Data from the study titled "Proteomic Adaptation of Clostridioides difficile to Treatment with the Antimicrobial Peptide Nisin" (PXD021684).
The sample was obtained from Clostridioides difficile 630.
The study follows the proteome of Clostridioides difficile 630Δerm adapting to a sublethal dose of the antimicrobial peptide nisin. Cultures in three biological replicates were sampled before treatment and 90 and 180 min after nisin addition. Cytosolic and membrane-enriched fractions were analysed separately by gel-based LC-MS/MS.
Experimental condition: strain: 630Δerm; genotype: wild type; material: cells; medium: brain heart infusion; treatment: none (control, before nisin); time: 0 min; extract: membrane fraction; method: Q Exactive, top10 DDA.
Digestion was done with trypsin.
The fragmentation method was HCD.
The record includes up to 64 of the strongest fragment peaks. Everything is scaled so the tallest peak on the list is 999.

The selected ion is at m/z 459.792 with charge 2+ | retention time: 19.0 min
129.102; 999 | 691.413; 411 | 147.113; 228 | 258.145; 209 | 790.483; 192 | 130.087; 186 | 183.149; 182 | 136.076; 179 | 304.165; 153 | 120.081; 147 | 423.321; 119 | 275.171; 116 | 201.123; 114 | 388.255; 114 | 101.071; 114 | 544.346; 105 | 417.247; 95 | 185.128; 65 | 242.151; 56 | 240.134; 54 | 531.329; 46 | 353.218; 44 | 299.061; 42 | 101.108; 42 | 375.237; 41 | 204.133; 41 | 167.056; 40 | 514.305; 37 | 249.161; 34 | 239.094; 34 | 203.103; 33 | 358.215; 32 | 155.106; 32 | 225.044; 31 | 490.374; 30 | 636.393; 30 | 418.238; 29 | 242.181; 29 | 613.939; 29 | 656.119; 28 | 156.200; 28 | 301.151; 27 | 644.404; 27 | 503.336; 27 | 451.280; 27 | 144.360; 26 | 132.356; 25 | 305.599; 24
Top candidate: KVFGVLQK
Probability: 0.99
Chemical formula: C44H75N11O10 | Theoretical neutral mass: 917.5698 Da | Bonds covered: 6 of 7 | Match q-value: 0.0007 | From protein: PTS system, glucose-specific IIBC component (ptsG-BC, Q183A0) | Position in protein: 3-10 | Precursor neutral mass: 917.569 Da | Residues whose order the peaks leave open: G4-V5
Marked peaks: y(1)-H2O (129.102); y(6) (691.413); y(1) (147.113); y(2)-NH3 (258.145); y(7) (790.483); y(1)-NH3 (130.087); int(VFG) (304.165); imm F (120.081); y(2) (275.171); y(3) (388.255); imm Q (101.071); y(5) (544.346); int(FGVL) (417.247); int(LQ) (242.151); b(5) (531.329); a(1) (101.108); b(3) (375.237); b(5)-NH3 (514.305); b(3)-NH3 (358.215); a(5) (503.336); p-NH3 2+ (451.280)